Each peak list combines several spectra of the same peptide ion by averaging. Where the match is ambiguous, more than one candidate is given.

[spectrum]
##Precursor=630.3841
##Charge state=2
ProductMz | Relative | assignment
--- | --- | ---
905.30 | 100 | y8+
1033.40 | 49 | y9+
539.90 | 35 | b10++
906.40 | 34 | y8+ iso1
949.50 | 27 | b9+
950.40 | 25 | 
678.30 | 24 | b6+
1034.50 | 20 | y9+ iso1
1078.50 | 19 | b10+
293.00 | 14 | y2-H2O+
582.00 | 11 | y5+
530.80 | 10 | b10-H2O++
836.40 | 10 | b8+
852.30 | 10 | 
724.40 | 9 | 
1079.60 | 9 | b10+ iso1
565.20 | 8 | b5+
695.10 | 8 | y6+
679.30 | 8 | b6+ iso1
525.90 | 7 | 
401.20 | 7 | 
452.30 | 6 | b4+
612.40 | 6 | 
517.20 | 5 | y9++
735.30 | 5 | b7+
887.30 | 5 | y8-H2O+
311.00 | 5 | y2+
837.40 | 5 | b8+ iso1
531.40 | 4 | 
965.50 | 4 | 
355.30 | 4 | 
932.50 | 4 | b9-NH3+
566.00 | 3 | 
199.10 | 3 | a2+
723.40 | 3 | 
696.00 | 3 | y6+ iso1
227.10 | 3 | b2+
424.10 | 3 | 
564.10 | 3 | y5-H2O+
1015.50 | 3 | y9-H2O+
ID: LIKPLLGTLEY
Conf.: 99%
Matched intensity: 83%; Protein: Mannitol-1-phosphate 5-dehydrogenase (mtlD, P09424); Position in protein: 307-317; Species: Escherichia coli; Order taken from the database: none

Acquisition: Organism: Escherichia coli. Method used for fragmentation: CID. The fragment scans are low resolution (about ±0.5 m/z).